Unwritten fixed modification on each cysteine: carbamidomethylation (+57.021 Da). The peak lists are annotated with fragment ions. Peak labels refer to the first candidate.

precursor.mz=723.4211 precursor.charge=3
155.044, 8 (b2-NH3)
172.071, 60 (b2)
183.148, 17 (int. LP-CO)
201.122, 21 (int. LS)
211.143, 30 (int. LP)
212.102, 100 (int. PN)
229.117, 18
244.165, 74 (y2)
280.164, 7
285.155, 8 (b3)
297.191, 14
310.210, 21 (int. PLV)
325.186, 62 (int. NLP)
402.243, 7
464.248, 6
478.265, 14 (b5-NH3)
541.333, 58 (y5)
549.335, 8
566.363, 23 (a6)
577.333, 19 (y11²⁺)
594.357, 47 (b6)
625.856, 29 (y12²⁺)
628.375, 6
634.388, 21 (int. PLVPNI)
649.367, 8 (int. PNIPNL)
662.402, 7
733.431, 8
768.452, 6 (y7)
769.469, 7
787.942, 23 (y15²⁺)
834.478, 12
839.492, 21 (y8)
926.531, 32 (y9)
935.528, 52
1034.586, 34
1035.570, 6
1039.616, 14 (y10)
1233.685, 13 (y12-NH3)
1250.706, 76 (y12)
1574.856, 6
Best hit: GNLPLVPNIPNLSANIPTVPK, almost certain
Modified residues: none
Elemental formula: C99H166N26O28
Mass error: +2.3 ppm
Share of listed intensity explained: 80%
Bonds covered: 11 of 20
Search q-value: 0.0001
Protein's organism: Nezara viridula
Neutral mass: 2167.241 Da
Order not fixed by the main ion series: G1-N2, P4-V6, P7-I9, N15-I16, P17-V19, P20-K21
Probable second peptide in the scan: DIGQVTTALFGLGR (2+), giving b2 229.117, y4 402.243, y7 733.431, y8 834.478, y9 935.528

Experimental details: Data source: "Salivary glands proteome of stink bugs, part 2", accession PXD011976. Sample origin: Nezara viridula. Sample details: material: salivary glands; sex and stage: mature female; extract: soluble protein extract, trypsin digest. Proteolysis was carried out with trypsin. Source instrument: Q Exactive Plus.